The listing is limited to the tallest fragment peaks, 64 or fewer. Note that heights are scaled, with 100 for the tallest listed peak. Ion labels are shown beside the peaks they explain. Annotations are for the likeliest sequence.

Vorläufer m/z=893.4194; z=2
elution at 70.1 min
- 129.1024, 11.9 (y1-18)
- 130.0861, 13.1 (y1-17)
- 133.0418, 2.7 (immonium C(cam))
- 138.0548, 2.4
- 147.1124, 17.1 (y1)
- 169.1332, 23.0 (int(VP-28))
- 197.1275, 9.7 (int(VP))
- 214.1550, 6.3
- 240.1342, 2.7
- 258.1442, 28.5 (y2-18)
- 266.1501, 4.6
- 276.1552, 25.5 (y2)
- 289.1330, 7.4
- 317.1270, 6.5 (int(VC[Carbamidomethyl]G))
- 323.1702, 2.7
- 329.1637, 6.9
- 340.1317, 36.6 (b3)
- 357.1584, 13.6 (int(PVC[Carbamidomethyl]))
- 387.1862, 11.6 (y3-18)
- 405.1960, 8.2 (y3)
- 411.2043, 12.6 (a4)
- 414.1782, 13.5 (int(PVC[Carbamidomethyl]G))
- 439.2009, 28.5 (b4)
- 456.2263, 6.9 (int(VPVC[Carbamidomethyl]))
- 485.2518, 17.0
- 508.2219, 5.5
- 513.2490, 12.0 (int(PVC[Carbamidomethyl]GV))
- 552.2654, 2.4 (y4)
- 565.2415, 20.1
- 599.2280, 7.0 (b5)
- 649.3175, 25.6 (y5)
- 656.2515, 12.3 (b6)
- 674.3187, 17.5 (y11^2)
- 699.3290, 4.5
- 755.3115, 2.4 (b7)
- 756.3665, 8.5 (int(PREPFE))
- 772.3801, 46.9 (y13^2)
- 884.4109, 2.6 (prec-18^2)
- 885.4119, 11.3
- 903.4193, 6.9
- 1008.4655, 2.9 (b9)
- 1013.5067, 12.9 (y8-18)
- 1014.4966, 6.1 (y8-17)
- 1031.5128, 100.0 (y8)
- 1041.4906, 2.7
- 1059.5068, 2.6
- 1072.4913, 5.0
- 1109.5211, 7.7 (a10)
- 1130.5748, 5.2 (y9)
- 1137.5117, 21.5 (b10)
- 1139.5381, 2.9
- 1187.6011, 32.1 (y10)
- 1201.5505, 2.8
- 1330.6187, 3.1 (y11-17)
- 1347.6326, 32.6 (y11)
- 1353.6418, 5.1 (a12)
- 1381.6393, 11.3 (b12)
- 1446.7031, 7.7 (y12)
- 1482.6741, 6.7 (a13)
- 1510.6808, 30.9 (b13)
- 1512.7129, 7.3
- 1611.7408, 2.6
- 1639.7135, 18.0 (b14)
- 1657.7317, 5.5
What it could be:
  C[Pyro-carbamidomethyl]VPVC[Carbamidomethyl]GVPREPFEEK (75%)

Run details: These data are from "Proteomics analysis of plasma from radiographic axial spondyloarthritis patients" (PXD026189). Sampled organism(s): Homo sapiens. Recorded for this sample: material: depleted plasma; treatment: adalimumab; clinical group: axial spondyloarthritis, responder. Proteolytic enzyme: trypsin. The peptides were measured on Q Exactive HF.